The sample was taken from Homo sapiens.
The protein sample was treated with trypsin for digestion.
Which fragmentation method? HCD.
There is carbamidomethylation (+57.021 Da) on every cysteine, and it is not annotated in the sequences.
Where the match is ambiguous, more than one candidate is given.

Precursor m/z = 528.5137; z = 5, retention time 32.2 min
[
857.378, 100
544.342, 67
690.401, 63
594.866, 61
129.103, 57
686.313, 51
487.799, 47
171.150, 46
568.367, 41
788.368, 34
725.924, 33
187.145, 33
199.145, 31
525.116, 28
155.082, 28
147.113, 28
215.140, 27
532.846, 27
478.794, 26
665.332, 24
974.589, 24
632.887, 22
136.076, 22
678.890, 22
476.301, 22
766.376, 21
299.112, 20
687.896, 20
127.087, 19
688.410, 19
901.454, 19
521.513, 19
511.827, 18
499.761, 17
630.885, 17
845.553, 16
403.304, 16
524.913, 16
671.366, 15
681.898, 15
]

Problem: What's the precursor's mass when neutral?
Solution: First m/z − 1.00728, then × 5: 2637.532 Da.

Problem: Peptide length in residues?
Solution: 23 residues in total.

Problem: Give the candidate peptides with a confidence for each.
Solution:
- KKLQKPVEIAEDATLEETLVKKK | very high, 99%

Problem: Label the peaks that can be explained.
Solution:
544.342: y9++
690.401: b12++
594.866: y10++
129.103: b2++
487.799: y8++
568.367: b10++
725.924: b13++
187.145: int(TL-CO)
525.116: parent-H2O^5 iso1
147.113: y1
215.140: int(TL)
532.846: b9++
478.794: y8-H2O++
974.589: y8
632.887: b11++
678.890: y12-H2O++
476.301: b8++
687.896: y12++
845.553: y7
403.304: y3
524.913: parent-H2O^5

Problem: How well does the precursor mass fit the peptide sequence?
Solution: The theoretical m/z is 528.5136, which gives an error of +0.2 ppm.

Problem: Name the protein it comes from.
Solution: PIN2/TERF1-interacting telomerase inhibitor 1 (PINX1, Q96BK5), residues 300 to 322.